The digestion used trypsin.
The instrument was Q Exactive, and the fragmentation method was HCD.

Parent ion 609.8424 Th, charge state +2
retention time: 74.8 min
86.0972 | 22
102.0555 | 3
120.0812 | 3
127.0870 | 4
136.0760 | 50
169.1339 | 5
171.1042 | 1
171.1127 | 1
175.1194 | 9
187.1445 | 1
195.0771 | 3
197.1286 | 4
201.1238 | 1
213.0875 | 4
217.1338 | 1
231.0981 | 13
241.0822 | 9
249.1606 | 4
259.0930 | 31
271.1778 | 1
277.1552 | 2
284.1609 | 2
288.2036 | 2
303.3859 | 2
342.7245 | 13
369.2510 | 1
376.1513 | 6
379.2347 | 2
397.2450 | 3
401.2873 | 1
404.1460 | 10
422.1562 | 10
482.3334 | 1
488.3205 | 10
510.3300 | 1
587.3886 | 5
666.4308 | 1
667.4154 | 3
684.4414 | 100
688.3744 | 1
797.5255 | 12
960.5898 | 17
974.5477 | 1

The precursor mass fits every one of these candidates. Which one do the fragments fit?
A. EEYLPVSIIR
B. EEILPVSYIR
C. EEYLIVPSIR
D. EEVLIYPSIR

A, sequence EEYLPVSIIR.

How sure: 99%
Ions assigned: 86.0972 imm. L/I; 102.0555 a1; 136.0760 imm. Y; 169.1339 int PV-CO; 175.1194 y1; 197.1286 int PV; 201.1238 int SI; 231.0981 a2; 241.0822 b2-H2O; 249.1606 int YL-CO; 259.0930 b2; 271.1778 y2-NH3; 277.1552 int YL; 284.1609 int PVS; 288.2036 y2; 342.7245 y6++; 397.2450 int LPVS; 401.2873 y3; 404.1460 b3-H2O; 422.1562 b3; 488.3205 y4; 510.3300 int PVSII; 587.3886 y5; 666.4308 y6-H2O; 667.4154 y6-NH3; 684.4414 y6; 797.5255 y7; 960.5898 y8